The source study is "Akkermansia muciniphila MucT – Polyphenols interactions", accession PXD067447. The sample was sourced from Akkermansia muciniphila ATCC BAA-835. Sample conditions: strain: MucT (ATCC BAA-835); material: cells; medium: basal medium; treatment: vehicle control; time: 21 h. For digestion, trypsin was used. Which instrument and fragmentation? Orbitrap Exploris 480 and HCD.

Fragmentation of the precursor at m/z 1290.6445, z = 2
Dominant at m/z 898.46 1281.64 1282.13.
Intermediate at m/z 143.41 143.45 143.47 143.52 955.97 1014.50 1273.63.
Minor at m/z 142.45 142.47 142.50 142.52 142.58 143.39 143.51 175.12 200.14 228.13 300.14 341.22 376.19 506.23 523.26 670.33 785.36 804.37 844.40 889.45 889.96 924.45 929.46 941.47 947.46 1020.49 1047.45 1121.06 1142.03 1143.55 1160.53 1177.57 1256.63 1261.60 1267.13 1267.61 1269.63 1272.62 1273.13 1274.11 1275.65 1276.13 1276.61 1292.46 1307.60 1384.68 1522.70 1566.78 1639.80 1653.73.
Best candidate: QVIAEEDRPSAGALEGLSSFFGSGR
P(correct): 0.99
Competing matches: nothing close
Modifications: none | Formula: C111H174N32O39 | Calculated mass: 2579.2616 Da | Precursor mass error: +5.0 ppm | Intensity explained: 67% | Bonds covered: 15 of 24 | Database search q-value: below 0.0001 | Source protein: Ribonuclease PH (rph, B2UNC2) | Residues: 246-270 | Species: Akkermansia muciniphila | Neutral mass: 2579.274 Da | Stretches of unproven order: Q1-V2, A4-E5, P9-A11, G12-A13, G16-L17, G22-G24
Ions assigned: 175.12 y1; 376.19 y4; 523.26 y5; 844.40 y8; 1014.50 y10; 1143.55 y11; 1256.63 y12; 1384.68 y14; 1639.80 y17; 898.46 y18^2; 1020.49 y20^2; 228.13 b2; 341.22 b3; 670.33 b6; 785.36 b7; 941.47 b8; 1566.78 b15; 955.97 b19^2; 506.23 y5-NH3; 889.45 y18-H2O^2; 924.45 b8-NH3; 947.46 b19-NH3^2; 200.14 a2; 1281.64 precursor-H2O^2; 1282.13 precursor-NH3^2; 889.96 y18-H2O^2 isotope